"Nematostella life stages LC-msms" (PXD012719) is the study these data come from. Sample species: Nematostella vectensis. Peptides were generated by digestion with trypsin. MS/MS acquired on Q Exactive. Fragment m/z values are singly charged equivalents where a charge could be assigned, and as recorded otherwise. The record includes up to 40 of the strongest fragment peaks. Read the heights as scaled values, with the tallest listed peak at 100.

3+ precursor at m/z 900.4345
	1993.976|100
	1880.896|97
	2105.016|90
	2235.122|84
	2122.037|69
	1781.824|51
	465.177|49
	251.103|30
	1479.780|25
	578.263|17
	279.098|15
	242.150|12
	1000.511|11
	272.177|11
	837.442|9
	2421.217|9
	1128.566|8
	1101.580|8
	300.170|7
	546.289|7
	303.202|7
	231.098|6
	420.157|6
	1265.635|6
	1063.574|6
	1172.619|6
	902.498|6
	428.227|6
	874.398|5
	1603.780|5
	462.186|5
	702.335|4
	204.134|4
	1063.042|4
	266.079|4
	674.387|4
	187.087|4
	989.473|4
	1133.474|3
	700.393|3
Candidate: DYWLQIVC[Carbamidomethyl]ENLHQYYKDQVGK - 0.99
Intensity explained: 88%
Backbone bonds with an ion: 14 of 20
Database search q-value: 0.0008
Protein match: phosphoenolpyruvate carboxykinase (GTP) (NEMVEDRAFT_v1g103590, A7S418)
Protein positions: 582-602
Precursor neutral mass: 2698.282 Da
Marked peaks: 204.134: y2+, 242.150: internal LQ, 251.103: a2+, 272.177: internal WL-CO, 279.098: b2+, 300.170: internal WL, 303.202: y3+, 428.227: internal WLQ, 465.177: b3+, 546.289: y5+, 578.263: b4+, 674.387: y6+, 837.442: y7+, 1000.511: y8+, 1128.566: y9+, 1265.635: y10+, 1603.780: y13-H2O+, 1781.824: y14+, 1880.896: y15+, 1993.976: y16+, 2105.016: y17-NH3+, 2122.037: y17+, 2235.122: y18+, 2421.217: y19+